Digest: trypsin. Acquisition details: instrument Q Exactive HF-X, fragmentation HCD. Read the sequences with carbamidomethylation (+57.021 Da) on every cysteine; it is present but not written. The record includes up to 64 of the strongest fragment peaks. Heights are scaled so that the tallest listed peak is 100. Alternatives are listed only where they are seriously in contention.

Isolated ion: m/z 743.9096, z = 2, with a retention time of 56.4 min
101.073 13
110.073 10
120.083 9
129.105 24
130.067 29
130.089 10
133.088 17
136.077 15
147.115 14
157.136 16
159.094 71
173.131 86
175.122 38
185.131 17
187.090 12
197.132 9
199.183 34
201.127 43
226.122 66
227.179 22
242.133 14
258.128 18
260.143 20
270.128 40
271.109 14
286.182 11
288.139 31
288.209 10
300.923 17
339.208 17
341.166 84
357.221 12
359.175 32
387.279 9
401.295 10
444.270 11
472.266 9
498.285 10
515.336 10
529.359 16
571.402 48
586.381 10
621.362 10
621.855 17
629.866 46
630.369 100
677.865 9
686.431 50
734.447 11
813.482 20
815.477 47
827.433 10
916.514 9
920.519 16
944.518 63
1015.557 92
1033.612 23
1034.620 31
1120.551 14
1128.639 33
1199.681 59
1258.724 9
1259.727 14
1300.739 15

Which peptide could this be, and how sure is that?
WTALAEEN(deam)GLLLR
ID confidence: confident, 99%

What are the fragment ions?
ion	m/z
y1 +R	175.122
y2 +L	288.209
y3 +L	401.295
y5 +GL	571.402
y6 +N(deam)	686.431
y7 +E	815.477
y8 +E	944.518
y9 +A	1015.557
y10 +L	1128.639
y11 +A	1199.681
y12 +T	1300.739
b2 +WT	288.139
b3 +A	359.175
b4 +L	472.266
b2-H2O	270.128
b3-H2O	341.166
a2	260.143
a4	444.270
internal AL-CO	157.136
internal AL	185.131
internal LL-CO	199.183
internal LL	227.179
internal TAL	286.182
internal TALA	357.221
immonium W	159.094